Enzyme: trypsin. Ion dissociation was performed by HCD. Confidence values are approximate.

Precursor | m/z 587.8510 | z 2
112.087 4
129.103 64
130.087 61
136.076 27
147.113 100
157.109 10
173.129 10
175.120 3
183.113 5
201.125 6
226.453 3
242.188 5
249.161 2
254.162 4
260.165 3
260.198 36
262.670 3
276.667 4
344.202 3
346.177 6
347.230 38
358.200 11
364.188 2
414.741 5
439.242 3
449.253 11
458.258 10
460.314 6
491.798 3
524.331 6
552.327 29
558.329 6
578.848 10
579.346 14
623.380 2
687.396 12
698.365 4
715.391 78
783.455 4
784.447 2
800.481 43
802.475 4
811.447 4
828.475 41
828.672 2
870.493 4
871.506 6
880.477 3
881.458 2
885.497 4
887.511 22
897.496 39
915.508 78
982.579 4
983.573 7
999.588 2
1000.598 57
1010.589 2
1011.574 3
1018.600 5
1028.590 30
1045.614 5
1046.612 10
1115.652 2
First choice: RPQGLYISLK (near certain, 99%)
Modifications: none; Precursor mass error: +0.4 ppm; Backbone bonds with an ion: 8 of 9; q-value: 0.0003; Precursor neutral mass: 1173.687 Da
Ions assigned: y1 147.113, y2 260.198, y3 347.230, y4 460.314, y5 623.380, y9 1018.600, b2 254.162, b4 439.242, b5 552.327, b5^2 276.667, b6 715.391, b6^2 358.200, b7 828.475, b7^2 414.741, b8 915.508, b8^2 458.258, b9 1028.590, y1-H2O 129.103, y1-NH3 130.087, y2-H2O 242.188, b6-NH3 698.365, b7-NH3 811.447, b8-H2O 897.496, b8-H2O^2 449.253, b9-H2O 1010.589, b9-NH3 1011.574, a5 524.331, a6 687.396, a7 800.481, a8 887.511, a9 1000.598, p-H2O^2 578.848, internal IS-CO 173.129, internal IS-H2O 183.113, internal IS 201.125, internal YIS-H2O 346.177, internal YIS 364.188, imm R-NH3 112.087, imm Y 136.076, p-H2O^2 iso1 579.346